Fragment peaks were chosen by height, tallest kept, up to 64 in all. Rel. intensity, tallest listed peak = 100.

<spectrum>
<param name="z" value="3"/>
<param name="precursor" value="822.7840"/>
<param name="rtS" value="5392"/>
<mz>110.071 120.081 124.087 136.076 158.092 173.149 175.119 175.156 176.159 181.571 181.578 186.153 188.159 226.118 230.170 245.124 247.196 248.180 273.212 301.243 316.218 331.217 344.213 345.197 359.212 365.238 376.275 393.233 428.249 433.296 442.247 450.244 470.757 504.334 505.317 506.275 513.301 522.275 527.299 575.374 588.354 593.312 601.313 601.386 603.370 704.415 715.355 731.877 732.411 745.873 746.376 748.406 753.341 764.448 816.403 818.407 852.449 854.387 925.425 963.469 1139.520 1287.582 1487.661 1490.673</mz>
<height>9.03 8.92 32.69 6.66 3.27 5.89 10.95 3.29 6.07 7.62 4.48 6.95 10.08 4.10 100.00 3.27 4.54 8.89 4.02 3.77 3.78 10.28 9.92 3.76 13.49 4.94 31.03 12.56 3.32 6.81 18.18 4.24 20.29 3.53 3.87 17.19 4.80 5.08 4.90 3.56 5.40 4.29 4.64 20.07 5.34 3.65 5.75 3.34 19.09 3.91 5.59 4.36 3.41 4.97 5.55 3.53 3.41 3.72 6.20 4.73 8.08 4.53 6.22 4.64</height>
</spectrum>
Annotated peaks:
- y1, 376.275
- y2, 504.334
- y3, 601.386
- y4, 764.448
- b1, 344.213
- b4, 601.313
- b5, 715.355
- b6, 816.403
- b7, 963.469
- b11 2+, 745.873
- a1, 316.218
- imm(F), 120.081
- imm(Y), 136.076
- cleaved tag, 230.170
- b11 2+ isotope, 746.376
Suggested sequence: [TMT6plex]-NAGENTFLREEIVYPQK[TMT6plex] - near certain
Formula: C105[13C]8H178N26[15N]2O33 | Calculated monoisotopic mass: 2465.3320 Da | Mass error: -0.7 ppm | Backbone bonds with an ion: 10 of 16

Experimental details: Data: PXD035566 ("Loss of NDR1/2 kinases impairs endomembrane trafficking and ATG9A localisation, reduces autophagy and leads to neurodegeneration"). Taxonomy: Mus musculus. Recorded for this sample: strain: C57BL/6J background; material: hippocampus; time: postnatal day 20; extract: total proteome (phospho-enrichment flow-through), high-pH reversed-phase fraction; tmt mix: 5 control and 5 Ndr1/2 double knockout hippocampi; fraction: high-pH fraction 4. For digestion, trypsin was used. Mass spectrometer Orbitrap Eclipse, fragmentation HCD.